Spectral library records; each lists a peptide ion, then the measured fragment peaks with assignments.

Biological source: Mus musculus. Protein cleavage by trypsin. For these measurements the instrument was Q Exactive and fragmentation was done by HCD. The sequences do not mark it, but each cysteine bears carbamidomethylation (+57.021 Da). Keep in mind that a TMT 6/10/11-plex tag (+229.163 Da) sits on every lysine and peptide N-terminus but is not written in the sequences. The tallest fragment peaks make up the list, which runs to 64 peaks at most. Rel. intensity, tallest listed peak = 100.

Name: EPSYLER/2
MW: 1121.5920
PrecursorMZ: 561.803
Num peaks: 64
101.071 4
102.055 9 imm E
110.071 4
112.087 10 imm R-17
115.087 7
116.071 15
136.076 37 imm Y
154.061 5
157.108 3 y1-18
158.092 14 y1-17
172.071 3
173.150 6
175.119 100 y1
176.160 4
185.092 7 internal PS
186.153 4
188.159 5
226.118 3
227.103 3
230.170 58 whole tag
243.134 7 internal LE
248.180 9
249.160 3
252.097 3
269.124 12
287.135 10 y2-17
304.161 6 y2
330.144 9 internal PSY-18
331.217 42 a1
348.155 18 internal PSY
359.212 58 b1
376.276 4
400.219 5 y3-17
417.245 3 y3
433.244 6
461.239 6 internal PSYL
477.324 3
515.303 4 a3
525.287 8 b3-18
543.297 25 b3
552.796 5 parent-18^2+
580.309 4 y4
590.280 4 internal PSYLE
660.352 3
661.471 3
667.338 4 y5
678.365 23 a4
688.349 7 b4-18
706.360 51 b4
746.383 5 y6-18
747.365 9 y6-17
764.393 80 y6
791.449 6 a5
819.444 19 b5
893.435 7
920.492 4 a6
947.448 4
948.490 10 b6
950.460 4
964.472 13
965.470 26
967.481 21
968.479 28
1033.079 3
Estimated probability: 99%

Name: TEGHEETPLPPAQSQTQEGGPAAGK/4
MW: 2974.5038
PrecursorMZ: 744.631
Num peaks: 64
101.071 21 imm Q
110.071 17 imm H
136.332 11
136.643 12
141.102 19 internal PA-28
155.081 11 internal GP
165.356 14
169.097 19 internal PA
175.119 15
183.149 13
212.102 12 internal GGP
230.113 12 internal QT
230.170 38 whole tag
248.180 18
257.746 11
258.354 14
266.149 21 internal PPA
283.176 13
297.155 11 internal PAQ
327.673 14 b4^2+
336.586 11
336.714 14 y5^2+
337.339 12
337.492 14
376.275 20 y1
384.199 16
384.700 18
392.195 29 b5^2+
394.208 33 internal PPAQ
433.297 100 y2
456.715 25 b6^2+
459.458 11
485.226 11
498.235 49 b7-18^2+
504.333 70 y3
507.239 46 b7^2+
533.753 35
555.766 28 b8^2+
575.370 26 y4
598.310 10
609.298 15 internal PPAQSQ
612.308 32 b9^2+
654.339 24 b4
659.384 11
659.790 14
660.200 12
661.449 13
672.423 45 y5
712.392 13
729.444 20 y6
783.381 15 b5
786.465 44 y7
912.427 20 b6
915.508 19 y8
995.459 11 b7-18
1013.467 25 b7
1030.564 13
1031.366 12
1032.984 14
1033.821 16
1195.614 20 a9
1223.608 60 b9
1833.250 11
1835.146 11
Estimated probability: 99%